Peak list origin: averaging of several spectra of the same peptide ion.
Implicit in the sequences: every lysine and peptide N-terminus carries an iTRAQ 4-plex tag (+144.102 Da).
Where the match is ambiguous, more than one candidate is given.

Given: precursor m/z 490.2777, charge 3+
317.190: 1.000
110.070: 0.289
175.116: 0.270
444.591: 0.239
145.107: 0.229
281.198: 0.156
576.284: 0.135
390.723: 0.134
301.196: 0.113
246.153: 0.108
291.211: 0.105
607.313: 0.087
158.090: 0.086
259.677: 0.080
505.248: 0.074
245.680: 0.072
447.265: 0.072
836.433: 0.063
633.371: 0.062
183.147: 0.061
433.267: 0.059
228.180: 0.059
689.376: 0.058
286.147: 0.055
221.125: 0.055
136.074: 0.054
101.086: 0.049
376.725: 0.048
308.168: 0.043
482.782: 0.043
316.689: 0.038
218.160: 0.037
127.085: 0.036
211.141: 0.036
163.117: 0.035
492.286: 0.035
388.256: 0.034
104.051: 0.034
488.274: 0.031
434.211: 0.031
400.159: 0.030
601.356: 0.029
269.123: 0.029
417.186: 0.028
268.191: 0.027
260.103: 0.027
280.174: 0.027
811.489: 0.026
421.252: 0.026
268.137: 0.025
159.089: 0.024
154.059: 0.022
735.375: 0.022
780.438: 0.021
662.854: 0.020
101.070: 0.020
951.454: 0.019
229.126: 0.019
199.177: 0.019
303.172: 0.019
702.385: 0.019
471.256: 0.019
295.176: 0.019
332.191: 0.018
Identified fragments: 175.116 y1+, 303.172 y2+, 434.211 y3+, 505.248 y4+, 576.284 y5+, 836.433 y7+, 951.454 y8+, 246.153 b1+, 259.677 b2++, 633.371 b3+, 317.190 b3++, 780.438 b4+, 390.723 b4++, 447.265 b5++, 482.782 b6++, 158.090 y1-NH3+, 286.147 y2-NH3+, 417.186 y3-NH3+, 218.160 a1+, 260.103 int MQ, 332.191 int FLA, 101.070 Imm-Q, 104.051 Imm-M, 145.107 tag ion
Rank 1: TKDFLAAMQR (confident, 99%)
PTMs: only the fixed ones; Stretches of unproven order: none

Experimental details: The sample was obtained from Arabidopsis thaliana. These are HCD spectra.